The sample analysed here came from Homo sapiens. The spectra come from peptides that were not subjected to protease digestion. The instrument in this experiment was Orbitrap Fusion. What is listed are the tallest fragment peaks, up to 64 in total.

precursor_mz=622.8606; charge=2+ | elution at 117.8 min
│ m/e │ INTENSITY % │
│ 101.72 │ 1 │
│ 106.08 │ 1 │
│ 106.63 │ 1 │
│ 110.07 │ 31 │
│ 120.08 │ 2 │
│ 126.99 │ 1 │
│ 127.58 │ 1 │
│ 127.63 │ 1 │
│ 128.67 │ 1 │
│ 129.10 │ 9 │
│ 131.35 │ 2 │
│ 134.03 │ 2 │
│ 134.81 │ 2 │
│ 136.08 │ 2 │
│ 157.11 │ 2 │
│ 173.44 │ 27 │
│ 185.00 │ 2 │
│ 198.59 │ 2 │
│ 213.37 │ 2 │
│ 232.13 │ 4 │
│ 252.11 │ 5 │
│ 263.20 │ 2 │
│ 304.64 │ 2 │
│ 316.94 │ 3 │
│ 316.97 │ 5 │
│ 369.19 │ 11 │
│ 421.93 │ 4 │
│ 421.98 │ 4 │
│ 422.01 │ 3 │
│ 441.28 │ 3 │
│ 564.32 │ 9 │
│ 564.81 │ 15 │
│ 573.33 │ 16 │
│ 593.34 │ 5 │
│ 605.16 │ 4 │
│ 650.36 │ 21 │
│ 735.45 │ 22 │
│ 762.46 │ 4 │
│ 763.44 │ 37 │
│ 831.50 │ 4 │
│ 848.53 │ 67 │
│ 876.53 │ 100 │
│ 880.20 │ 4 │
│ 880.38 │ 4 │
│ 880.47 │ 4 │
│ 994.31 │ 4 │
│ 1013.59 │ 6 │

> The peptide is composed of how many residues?
Residues: 11.

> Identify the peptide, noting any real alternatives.
RLPPEGILHNV (99%)

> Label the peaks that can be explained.
110.07 → imm H
232.13 → y2+
252.11 → int(HN)
369.19 → y3+
564.32 → b10++
593.34 → b5+
650.36 → b6+
735.45 → a7+
763.44 → b7+
848.53 → a8+
876.53 → b8+
1013.59 → b9+

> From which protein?
Intermembrane lipid transfer protein VPS13D (VPS13D, Q5THJ4), residues 1845 to 1855.

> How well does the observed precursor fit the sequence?
Using the theoretical m/z of 622.8591, one obtains an error of +2.4 ppm.